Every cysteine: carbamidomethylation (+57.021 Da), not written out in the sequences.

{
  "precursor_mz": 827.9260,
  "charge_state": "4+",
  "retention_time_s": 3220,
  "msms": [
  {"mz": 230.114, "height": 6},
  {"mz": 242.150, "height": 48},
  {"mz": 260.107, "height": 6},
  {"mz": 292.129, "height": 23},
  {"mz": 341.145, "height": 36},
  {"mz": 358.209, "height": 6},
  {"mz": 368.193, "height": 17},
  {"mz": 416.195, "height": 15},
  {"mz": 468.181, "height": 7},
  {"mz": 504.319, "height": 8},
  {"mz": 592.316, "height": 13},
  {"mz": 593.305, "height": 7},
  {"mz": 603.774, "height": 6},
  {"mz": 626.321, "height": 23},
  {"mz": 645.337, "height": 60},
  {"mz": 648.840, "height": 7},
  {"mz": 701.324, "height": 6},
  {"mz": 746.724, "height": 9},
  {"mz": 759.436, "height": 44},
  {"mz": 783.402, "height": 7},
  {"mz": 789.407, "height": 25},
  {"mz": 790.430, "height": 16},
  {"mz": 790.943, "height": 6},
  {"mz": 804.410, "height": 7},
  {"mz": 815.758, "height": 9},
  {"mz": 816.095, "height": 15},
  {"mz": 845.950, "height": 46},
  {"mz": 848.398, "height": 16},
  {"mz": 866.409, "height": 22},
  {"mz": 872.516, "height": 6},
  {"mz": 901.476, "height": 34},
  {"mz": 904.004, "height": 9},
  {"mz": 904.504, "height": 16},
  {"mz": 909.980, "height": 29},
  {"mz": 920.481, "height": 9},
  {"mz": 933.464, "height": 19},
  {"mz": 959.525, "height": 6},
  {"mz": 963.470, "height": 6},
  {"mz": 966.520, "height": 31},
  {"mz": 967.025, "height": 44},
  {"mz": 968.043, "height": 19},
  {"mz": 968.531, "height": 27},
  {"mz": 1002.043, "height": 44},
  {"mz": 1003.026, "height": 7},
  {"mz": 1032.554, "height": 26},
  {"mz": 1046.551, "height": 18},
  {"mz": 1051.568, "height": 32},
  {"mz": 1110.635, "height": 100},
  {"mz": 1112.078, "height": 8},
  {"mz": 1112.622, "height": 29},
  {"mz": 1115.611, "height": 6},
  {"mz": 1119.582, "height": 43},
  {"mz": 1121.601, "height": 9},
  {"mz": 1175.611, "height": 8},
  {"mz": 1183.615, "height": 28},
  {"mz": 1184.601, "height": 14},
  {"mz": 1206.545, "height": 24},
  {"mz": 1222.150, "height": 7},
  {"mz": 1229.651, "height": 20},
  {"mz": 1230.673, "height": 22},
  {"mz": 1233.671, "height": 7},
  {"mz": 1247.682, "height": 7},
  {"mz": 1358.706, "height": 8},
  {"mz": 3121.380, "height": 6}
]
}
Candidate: GAGTVFDAFPDQVAIQLNDTHPALAIPELMR with an M+1 precursor
Confidence: very likely, 90%
Competing matches: none close
Elemental formula: C148H231N39O45S; Matched intensity: 54%; Backbone bonds with an ion: 12 of 30; Source protein: Glycogen phosphorylase, liver form (PYGL, P06737); Residues: 322-352; Taxon: Homo sapiens
Assignments:
m/z 230.114: int AGT
m/z 242.150: int IQ
m/z 341.145: int PDQ
m/z 368.193: b5-18
m/z 468.181: int NDTH
m/z 645.337: y5
m/z 701.324: b8-18
m/z 789.407: y14(2+)
m/z 845.950: y15(2+)
m/z 848.398: b9-18
m/z 866.409: b9
m/z 901.476: y16-17(2+)
m/z 909.980: y16(2+)
m/z 963.470: b10
m/z 966.520: y17(2+)
m/z 967.025: y17(2+)+i
m/z 1002.043: y18(2+)
m/z 1051.568: y19(2+)
m/z 1110.635: y10
m/z 1115.611: y20(2+)
m/z 1206.545: b12
m/z 1230.673: y11-17
m/z 1247.682: y11

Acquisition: Sample: Homo sapiens. Frag. method: HCD.